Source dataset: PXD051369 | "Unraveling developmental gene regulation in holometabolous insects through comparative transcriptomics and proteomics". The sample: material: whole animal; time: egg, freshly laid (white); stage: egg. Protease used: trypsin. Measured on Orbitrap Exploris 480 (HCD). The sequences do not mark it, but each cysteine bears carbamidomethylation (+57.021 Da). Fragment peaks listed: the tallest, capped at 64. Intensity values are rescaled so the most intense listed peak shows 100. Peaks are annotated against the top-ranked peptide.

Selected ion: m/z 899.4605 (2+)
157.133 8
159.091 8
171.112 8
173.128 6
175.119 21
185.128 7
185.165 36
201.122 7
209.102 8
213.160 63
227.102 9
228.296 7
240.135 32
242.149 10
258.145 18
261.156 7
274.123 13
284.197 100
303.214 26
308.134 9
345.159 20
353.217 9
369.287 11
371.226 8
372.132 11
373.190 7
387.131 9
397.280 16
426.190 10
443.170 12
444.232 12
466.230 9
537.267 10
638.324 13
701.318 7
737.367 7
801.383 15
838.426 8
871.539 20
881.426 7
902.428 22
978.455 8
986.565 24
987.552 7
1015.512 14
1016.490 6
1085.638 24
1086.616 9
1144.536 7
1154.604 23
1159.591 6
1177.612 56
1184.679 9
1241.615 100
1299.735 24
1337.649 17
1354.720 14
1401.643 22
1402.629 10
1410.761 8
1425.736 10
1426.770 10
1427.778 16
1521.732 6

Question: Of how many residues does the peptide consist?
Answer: It contains 16 residues.

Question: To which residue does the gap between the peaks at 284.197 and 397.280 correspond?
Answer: The distance between the peaks is 113.083, which fits the residue mass of leucine or isoleucine (L/I), 113.084.

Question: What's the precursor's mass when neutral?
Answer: Take the m/z, subtract 1.00728, multiply what remains by 2, and you get 1796.906 Da.

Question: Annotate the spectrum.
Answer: 466.230 is y4, 537.267 is y5, 638.324 is y6, 801.383 is y7, 902.428 is y8, 1015.512 is y9, 1144.536 is y10, 1241.615 is y11, 1401.643 is y12, 701.318 is y12^2, 213.160 is b2, 284.197 is b3, 397.280 is b4, 201.122 is y2-17, 838.426 is y8-64, 1177.612 is y11-64, 185.165 is a2, 369.287 is a4, 157.133 is int AL-28, 171.112 is int VA, 185.128 is int AL, 227.102 is int PE, 274.123 is int LC, 345.159 is int ALC, 387.131 is int CPE

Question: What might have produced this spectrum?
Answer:
1) IVALCPELTYTAM(ox)TAK | almost certain, 99%

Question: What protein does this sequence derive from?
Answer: 15-hydroxyprostaglandin dehydrogenase [NAD(+)]-like (101737635, A0A8R2ALI3), residues 199 to 214.